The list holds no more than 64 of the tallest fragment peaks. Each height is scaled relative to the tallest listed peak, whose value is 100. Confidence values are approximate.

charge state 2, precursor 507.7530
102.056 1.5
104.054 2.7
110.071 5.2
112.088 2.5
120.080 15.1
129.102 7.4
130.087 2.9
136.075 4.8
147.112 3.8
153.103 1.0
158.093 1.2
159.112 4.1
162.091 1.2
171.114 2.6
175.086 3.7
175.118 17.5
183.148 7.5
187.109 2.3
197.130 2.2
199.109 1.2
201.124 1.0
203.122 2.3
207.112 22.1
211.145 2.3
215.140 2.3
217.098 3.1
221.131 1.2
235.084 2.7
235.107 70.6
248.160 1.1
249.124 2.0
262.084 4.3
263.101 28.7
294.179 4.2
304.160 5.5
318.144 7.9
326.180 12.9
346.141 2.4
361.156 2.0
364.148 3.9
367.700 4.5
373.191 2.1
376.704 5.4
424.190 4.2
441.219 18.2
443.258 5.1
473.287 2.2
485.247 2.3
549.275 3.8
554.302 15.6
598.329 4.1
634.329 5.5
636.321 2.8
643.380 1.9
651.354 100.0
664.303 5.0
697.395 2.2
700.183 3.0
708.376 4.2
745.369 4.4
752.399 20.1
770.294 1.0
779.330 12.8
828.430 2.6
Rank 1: DFTPLHER, 99%
Calculated mass: 1013.4930 Da
Mass error: -1.6 ppm
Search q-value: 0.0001
Organism: Vibrio cholerae
Neutral mass: 1013.491 Da
Residues whose order the peaks leave open: D1-F2
Peaks accounted for: 175.12 is y1; 304.16 is y2; 441.22 is y3; 554.30 is y4; 651.35 is y5; 326.18 is y5²⁺; 752.40 is y6; 376.70 is y6²⁺; 263.10 is b2; 364.15 is b3; 158.09 is y1-NH3; 424.19 is y3-NH3; 634.33 is y5-NH3; 367.70 is y6-H2O²⁺; 346.14 is b3-H2O; 235.11 is a2; 171.11 is int(TP-CO); 183.15 is int(PL-CO); 199.11 is int(TP); 211.15 is int(PL); 249.12 is int(FT); 102.06 is E immonium; 110.07 is H immonium; 112.09 is R-NH3 immonium; 120.08 is F immonium

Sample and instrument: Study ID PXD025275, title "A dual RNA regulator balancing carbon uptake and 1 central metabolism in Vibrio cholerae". Material from Vibrio cholerae O1 biovar El Tor str. N16961 was analysed. Experimental condition: material: cell lysate immunoprecipitate; genotype: wild type with SPA-tagged vcdP over-expression plasmid; treatment: anti-FLAG pull-down; medium: LB; time: mid-log phase. Digestion protease: trypsin. These are HCD spectra acquired on Q Exactive Plus.